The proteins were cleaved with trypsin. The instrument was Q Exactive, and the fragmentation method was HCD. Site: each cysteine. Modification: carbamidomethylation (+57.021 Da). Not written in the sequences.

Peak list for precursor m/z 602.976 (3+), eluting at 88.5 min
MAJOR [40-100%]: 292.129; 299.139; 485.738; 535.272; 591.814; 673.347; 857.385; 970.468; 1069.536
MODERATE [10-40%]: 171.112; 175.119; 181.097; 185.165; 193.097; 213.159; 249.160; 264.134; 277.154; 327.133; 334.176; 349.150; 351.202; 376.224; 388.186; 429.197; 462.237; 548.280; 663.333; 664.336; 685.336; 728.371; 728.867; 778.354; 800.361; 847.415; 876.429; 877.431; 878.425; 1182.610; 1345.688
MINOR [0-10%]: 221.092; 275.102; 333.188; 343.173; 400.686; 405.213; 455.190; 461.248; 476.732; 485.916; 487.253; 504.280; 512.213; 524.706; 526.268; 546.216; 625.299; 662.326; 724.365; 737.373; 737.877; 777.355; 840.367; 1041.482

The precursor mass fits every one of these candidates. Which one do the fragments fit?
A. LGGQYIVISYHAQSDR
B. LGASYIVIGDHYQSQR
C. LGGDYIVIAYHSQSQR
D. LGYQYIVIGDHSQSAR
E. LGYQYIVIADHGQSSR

D = LGYQYIVIGDHSQSAR.

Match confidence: 99%
Annotation: 171.112: b2, 175.119: y1, 185.165: internal IV-CO, 193.097: internal GY-CO, 213.159: internal IV, 221.092: internal GY, 249.160: internal YI-CO, 264.134: internal YQ-CO, 277.154: internal YI, 292.129: internal YQ, 333.188: y3, 334.176: b3, 343.173: y6 2+, 349.150: internal GYQ, 376.224: internal YIV, 400.686: y7 2+, 405.213: internal QYI, 429.197: y8 2+, 455.190: internal YQY, 461.248: y4, 462.237: b4, 476.732: y9-H2O 2+, 485.738: y9 2+, 504.280: internal QYIV, 512.213: internal GYQY, 526.268: y10-H2O 2+, 535.272: y10 2+, 548.280: y5, 591.814: y11 2+, 625.299: b5, 664.336: y12-H2O 2+, 673.347: y12 2+, 685.336: y6, 728.371: y13-H2O 2+, 728.867: b13-H2O 2+, 737.373: y13 2+, 737.877: b13 2+, 800.361: y7, 840.367: y8-NH3, 847.415: y15 2+, 857.385: y8, 970.468: y9, 1069.536: y10, 1182.610: y11, 1345.688: y12